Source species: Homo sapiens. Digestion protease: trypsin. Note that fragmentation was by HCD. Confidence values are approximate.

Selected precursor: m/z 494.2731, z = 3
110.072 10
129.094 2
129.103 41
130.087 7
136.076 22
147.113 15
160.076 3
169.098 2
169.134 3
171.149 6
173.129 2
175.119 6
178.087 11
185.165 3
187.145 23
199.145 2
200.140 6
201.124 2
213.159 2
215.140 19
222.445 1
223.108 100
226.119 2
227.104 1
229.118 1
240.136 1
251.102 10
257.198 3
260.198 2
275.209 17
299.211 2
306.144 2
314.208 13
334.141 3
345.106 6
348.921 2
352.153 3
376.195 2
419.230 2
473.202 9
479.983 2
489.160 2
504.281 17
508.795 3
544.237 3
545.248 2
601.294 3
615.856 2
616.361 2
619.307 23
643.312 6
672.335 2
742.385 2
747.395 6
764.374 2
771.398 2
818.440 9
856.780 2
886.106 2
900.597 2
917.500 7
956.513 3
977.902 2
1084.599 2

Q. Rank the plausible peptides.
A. SYTLVVAKDGGDKK
ID confidence: 0.99

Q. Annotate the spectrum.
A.
129.103,y(1)-H2O+
130.087,y(1)-NH3+
136.076,imm. Y
147.113,y(1)+
171.149,int VV-CO
185.165,int LV-CO
187.145,int TL-CO
199.145,int VV
200.140,int AK
213.159,int LV
215.140,int TL
223.108,a(2)+
251.102,b(2)+
257.198,y(2)-H2O+
275.209,y(2)+
299.211,int VAK
314.208,int TLV
334.141,b(3)-H2O+
345.106,int DGGD
352.153,b(3)+
504.281,y(5)+
508.795,y(10)++
601.294,y(6)-H2O+
615.856,y(12)++
616.361,y(12)++ isotope
619.307,y(6)+
747.395,y(7)+
818.440,y(8)+
917.500,y(9)+

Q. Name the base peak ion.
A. Peak at m/z 223.108, assigned a(2)+: the first 2 residues (SY), charge 1+, minus CO.

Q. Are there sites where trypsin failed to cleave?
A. The chain stayed uncut after K8 and K13, which makes 2.

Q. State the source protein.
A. Band 4.1-like protein 2 (EPB41L2, O43491), residues 87 to 100.

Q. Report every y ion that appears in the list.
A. y1, y2, y5, y6, y7, y8, y9, y10 and y12.